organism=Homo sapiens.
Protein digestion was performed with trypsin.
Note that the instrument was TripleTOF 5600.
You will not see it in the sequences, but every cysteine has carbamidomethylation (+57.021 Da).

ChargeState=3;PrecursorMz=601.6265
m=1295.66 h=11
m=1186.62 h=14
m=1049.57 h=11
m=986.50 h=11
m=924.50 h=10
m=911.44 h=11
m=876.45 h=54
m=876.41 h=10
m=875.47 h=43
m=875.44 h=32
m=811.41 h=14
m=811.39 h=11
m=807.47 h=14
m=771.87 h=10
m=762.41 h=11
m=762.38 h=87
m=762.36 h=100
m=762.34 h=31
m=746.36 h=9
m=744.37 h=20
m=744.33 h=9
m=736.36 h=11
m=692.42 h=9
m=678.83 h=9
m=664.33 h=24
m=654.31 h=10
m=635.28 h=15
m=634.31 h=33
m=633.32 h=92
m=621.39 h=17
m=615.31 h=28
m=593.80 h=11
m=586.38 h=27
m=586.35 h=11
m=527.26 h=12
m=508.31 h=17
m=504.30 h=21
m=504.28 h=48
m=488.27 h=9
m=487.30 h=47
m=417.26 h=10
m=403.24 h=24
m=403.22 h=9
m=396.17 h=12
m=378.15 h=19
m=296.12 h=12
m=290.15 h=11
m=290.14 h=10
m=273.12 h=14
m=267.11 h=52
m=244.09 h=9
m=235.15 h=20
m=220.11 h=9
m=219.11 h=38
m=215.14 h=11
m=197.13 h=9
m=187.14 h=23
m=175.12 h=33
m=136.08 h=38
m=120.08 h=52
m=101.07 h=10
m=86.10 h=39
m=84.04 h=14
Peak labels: 175.12 -> y1 +R, 290.15 -> y2 +D, 403.24 -> y3 +I, 504.28 -> y4 +T, 633.32 -> y5 +E, 762.36 -> y6 +E, 875.44 -> y7 +I, 396.17 -> b3 +YMT, 273.12 -> y2-NH3, 615.31 -> y5-H2O, 986.50 -> y8-NH3, 746.36 -> y13-NH3++, 811.39 -> y14-H2O++, 378.15 -> b3-H2O, 635.28 -> b6-H2O, 267.11 -> a2, 215.14 -> int TI, 84.04 -> immonium E-H2O, 86.10 -> immonium L/I, 101.07 -> immonium Q, 120.08 -> immonium F, 136.08 -> immonium Y
Best candidate: YMTISGFQIEETIDR
Match probability: 0.99
Could also be: none
PTMs: none
Calculated mass: 1801.8557 Da
Precursor mass error: +1.1 ppm
Bonds covered: 8 of 14
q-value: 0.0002
Order not shown by the fragments: Y1-T3, I4-Q8